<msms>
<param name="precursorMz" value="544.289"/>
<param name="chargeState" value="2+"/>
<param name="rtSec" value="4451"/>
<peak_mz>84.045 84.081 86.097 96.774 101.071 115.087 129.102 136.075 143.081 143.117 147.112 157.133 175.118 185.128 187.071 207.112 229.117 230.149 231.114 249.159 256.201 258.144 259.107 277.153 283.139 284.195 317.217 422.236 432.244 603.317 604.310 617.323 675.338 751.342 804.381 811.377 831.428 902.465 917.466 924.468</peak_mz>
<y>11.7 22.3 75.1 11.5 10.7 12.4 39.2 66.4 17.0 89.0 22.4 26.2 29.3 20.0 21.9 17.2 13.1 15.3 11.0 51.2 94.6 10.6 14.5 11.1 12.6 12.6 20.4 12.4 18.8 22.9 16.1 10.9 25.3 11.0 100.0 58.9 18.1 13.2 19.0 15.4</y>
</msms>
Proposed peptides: {"(+57.02)-LIEATEQAR": "75%"}
Precursor neutral mass: 1086.563 Da
Fragment annotation: 804.381 = y7 | 256.201 = a2 | 143.117 = a1 | 86.097 = L/I immonium | 175.118 = y1 | 675.338 = y6 | 917.466 = y8 | 284.195 = b2 | 84.045 = E-H2O immonium | 101.071 = Q immonium

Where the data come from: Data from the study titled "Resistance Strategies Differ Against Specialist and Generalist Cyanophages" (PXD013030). Proteins extracted in 2% SDC with sonication, reduced, alkylated and digested twice with trypsin, desalted on C18 tips; label-free reverse-phase nanoLC (180 min gradient) on a Q Exactive Plus, positive mode, top-10 HCD. Sample conditions: organism: Synechococcus; treatment: cyanophage infection. Digestion: trypsin. Peptide fragmentation: HCD.